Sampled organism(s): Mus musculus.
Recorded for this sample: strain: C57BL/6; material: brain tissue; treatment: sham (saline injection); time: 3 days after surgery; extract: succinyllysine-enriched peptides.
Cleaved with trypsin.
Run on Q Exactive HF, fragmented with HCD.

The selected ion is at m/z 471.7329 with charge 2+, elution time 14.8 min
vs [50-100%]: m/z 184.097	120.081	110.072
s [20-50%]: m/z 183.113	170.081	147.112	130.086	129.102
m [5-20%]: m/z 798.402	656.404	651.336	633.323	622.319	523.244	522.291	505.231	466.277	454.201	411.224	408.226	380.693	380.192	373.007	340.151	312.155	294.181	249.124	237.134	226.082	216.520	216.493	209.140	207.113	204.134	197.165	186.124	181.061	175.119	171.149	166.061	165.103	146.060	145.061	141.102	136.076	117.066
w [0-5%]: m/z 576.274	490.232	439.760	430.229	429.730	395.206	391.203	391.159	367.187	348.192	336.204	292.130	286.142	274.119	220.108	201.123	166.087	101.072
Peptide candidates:
* GSFEK[+100.0160]FK: 0.90
Mods: succinylation on K5
Theoretical neutral mass: 941.4494 Da
Share of listed intensity explained: 36%
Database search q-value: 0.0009
Protein match: Superoxide dismutase [Mn], mitochondrial (Sod2, P09671)
Organism: Mus musculus
Precursor neutral mass: 941.451 Da
Matched peaks:
a2: 117.066
imm F: 120.081
y1-H2O: 129.102
y1-NH3: 130.086
b2: 145.061
y1: 147.112
b3-H2O: 274.119
b3: 292.130
y2: 294.181
FEK[+100.0160] internal: 505.231
y3: 522.291
y4-H2O: 633.323
y4: 651.336
y5: 798.402